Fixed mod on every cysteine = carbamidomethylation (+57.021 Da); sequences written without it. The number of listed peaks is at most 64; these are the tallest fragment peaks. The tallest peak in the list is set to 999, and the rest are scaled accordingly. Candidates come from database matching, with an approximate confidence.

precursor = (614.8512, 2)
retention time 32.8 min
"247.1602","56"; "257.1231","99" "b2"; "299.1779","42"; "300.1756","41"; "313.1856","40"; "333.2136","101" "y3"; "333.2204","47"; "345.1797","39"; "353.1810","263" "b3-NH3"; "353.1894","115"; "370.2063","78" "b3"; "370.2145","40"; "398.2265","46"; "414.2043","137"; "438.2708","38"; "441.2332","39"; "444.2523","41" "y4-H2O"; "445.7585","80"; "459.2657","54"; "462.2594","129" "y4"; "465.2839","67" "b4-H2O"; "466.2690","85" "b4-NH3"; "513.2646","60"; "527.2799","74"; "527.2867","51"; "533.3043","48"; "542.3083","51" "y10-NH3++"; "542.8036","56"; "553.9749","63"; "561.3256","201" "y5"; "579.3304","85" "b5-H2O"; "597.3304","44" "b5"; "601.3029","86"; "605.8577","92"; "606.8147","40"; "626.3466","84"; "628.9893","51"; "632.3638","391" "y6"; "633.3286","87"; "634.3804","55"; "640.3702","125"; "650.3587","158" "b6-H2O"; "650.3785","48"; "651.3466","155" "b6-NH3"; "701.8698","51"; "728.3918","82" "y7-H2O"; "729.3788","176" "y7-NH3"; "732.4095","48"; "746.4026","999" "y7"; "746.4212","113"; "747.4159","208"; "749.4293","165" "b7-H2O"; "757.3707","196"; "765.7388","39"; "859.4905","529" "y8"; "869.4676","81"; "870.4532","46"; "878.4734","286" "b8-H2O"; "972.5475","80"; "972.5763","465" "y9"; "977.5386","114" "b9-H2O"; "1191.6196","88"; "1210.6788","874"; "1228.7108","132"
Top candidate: QQLINAVEVSK
Probability correct: 0.99
Lower-ranked matches: nothing close
Modified residues: none
Precursor error: +4.5 ppm
Share of listed intensity explained: 56%
Bonds covered: 7 of 10
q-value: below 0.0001
Measured neutral mass: 1227.688 Da
Residues whose order the peaks leave open: V9-K11

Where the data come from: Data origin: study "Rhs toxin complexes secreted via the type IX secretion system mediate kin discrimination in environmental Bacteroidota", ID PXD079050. organism=Chryseobacterium nematophagum. Enzyme: trypsin. Instrument | timsTOF HT.